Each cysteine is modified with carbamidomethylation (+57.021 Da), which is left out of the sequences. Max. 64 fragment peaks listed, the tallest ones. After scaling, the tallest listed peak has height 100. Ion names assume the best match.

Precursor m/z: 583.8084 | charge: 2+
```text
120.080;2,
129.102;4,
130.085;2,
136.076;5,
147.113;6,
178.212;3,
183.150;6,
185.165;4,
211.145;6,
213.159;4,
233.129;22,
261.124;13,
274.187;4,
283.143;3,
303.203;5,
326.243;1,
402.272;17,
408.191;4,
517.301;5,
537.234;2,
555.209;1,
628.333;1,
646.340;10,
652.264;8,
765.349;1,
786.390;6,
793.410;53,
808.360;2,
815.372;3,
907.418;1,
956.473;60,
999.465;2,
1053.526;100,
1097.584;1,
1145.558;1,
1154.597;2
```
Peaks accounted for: 147.113 y_1 +K, 303.203 y_3 +GV, 402.272 y_4 +V, 517.301 y_5 +D, 646.340 y_6 +E, 793.410 y_7 +F, 956.473 y_8 +Y, 1053.526 y_9 +P, 211.145 b_2 +IP, 765.349 b_6, 129.102 y_1-H2O, 130.085 y_1-NH3, 628.333 y_6-H2O, 183.150 a_2, 233.129 internal PY-CO, 261.124 internal PY, 408.191 internal PYF, 537.234 internal PYFE, 555.209 internal YFED, 652.264 internal PYFED, 120.080 imm F, 136.076 imm Y
Match: IPYFEDVGVK, probability 0.99
Modifications: none
Theoretical neutral mass: 1165.6019 Da
Precursor error: +0.3 ppm
Share of listed intensity explained: 90%
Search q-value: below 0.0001
Protein: SCY1-like protein 2 (LOC113500054, A0A7E5W7P2)
Order not shown by the fragments: G8-V9

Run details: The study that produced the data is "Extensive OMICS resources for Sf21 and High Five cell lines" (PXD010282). The study's record names Spodoptera frugiperda and Trichoplusia ni. Sample conditions: strain: High Five; material: cells; extract: tryptic peptides, high pH reversed-phase prefractionated; method: MaxQuant Andromeda peak list, HCD FTMS. Cleaved with trypsin. Note that fragments of known charge are reported as if singly charged.